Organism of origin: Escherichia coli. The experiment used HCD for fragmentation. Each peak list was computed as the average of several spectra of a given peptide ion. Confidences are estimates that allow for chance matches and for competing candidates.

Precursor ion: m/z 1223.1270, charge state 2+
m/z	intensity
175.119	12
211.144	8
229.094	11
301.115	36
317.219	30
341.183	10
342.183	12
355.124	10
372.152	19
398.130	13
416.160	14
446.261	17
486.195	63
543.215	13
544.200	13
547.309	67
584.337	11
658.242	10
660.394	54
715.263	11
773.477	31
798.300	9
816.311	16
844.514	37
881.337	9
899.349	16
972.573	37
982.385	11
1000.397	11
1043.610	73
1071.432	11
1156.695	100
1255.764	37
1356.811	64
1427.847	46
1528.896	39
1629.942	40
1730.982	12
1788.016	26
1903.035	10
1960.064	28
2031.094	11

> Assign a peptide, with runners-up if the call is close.
* (carb)-ANDAAGDGTTTATVLAQAIITEGLK 99%

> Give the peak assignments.
m/z 317.219: y3
m/z 446.261: y4
m/z 547.309: y5
m/z 660.394: y6
m/z 773.477: y7
m/z 844.514: y8
m/z 972.573: y9
m/z 1043.610: y10
m/z 1156.695: y11
m/z 1255.764: y12
m/z 1356.811: y13
m/z 1427.847: y14
m/z 1528.896: y15
m/z 1629.942: y16
m/z 1730.982: y17
m/z 1788.016: y18
m/z 1903.035: y19
m/z 1960.064: y20
m/z 2031.094: y21
m/z 229.094: b2
m/z 486.195: b5
m/z 543.215: b6
m/z 658.242: b7
m/z 715.263: b8
m/z 816.311: b9
m/z 398.130: b4-NH3
m/z 798.300: b9-H2O
m/z 899.349: b10-H2O
m/z 1000.397: b11-H2O
m/z 1071.432: b12-H2O
m/z 301.115: int. NDA
m/z 372.152: int. NDAA

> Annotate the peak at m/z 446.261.
Peak at m/z 446.261, assigned y4: the last 4 residues (EGLK), charge 1+.

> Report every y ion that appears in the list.
y3, y4, y5, y6, y7, y8, y9, y10, y11, y12, y13, y14, y15, y16, y17, y18, y19, y20 and y21.